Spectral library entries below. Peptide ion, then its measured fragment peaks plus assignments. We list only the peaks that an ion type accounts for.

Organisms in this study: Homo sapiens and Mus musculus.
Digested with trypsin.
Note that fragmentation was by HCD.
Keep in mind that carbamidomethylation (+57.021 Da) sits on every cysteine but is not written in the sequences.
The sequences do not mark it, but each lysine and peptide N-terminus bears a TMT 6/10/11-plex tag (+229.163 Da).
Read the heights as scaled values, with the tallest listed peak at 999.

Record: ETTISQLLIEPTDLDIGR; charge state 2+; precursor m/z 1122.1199
158.092 43 y(1)-NH3
175.118 204 y(1)
215.113 65 y(2)-NH3
230.170 352 intact tag
232.140 110 y(2)
314.134 74 internal PTD
328.197 46 y(3)-NH3
329.183 46 internal ISQ
331.218 177 a(1)
345.224 999 y(3)
359.212 316 b(1)
427.219 36 internal PTDL
432.265 76 a(2)
460.259 294 b(2)
533.312 109 a(3)
542.245 145 internal PTDLD
543.297 97 b(3)-H2O
561.308 481 b(3)
573.335 542 y(5)
646.398 111 a(4)
656.380 65 b(4)-H2O
674.392 298 b(4)
688.361 43 y(6)
743.415 51 b(5)-H2O
761.424 192 b(5)
861.485 78 a(6)
869.440 44 y(8)-NH3
871.470 128 b(6)-H2O
886.461 417 y(8)
889.482 341 b(6)
997.495 38 y(9)-H2O
998.495 41 y(9)-H2O isotope
1002.564 304 b(7)
1015.507 115 y(9)
1113.613 96 p-NH3^2+
1115.649 227 b(8)
1116.652 229 b(8) isotope
1128.586 121 y(10)
1228.730 90 b(9)
1229.735 103 b(9) isotope
1241.673 120 y(11)
1242.673 165 y(11) isotope
1354.754 48 y(12)
1357.778 81 b(10)
1358.777 97 b(10) isotope
1569.844 103 y(14)
1682.924 33 y(15)
Probability: 99%